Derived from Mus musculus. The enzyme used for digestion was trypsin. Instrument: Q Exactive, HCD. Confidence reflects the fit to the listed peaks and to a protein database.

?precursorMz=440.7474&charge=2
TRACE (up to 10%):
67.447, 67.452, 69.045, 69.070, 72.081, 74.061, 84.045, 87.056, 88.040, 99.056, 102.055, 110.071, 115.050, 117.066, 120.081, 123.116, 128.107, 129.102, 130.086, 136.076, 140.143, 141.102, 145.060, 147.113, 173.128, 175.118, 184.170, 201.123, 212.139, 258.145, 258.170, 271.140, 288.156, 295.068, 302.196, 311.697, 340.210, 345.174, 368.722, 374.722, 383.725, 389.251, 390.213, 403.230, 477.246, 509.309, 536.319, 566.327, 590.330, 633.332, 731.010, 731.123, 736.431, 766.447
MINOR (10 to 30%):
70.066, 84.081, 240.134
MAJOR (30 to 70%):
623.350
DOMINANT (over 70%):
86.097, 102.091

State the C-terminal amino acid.
Lysine, i.e. K.

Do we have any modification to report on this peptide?
Yes, list a diglycine remnant of ubiquitin on K6.

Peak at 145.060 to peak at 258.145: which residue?
Delta = 113.085; match: leucine or isoleucine (L/I) (residue mass 113.084).

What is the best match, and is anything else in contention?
{"GSISFK[GG]K": "99%"}

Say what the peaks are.
immonium K-NH3 (84.081); immonium L/I (86.097); a(2) (117.066); immonium F (120.081); y(1)-H2O (129.102); y(1)-NH3 (130.086); b(2) (145.060); y(1) (147.113); internal SI-CO (173.128); internal SI (201.123); b(3)-H2O (240.134); b(3) (258.145); internal SIS (288.156); b(4) (345.174); y(5)^2 (368.722); y(2) (389.251); internal FK[GG] (390.213); y(6)-H2O^2 (403.230); internal SFK[GG] (477.246); y(3) (536.319); internal ISFK[GG] (590.330); y(4) (623.350); y(5) (736.431)

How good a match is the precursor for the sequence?
theoretical_mz=440.7480; error=-1.3 ppm.

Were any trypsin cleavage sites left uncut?
No missed cleavages.

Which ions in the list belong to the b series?
b2, b3 and b4.

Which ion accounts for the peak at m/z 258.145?
m/z 258.145 is labelled b(3), which refers to the first 3 residues (GSI), charge 1+.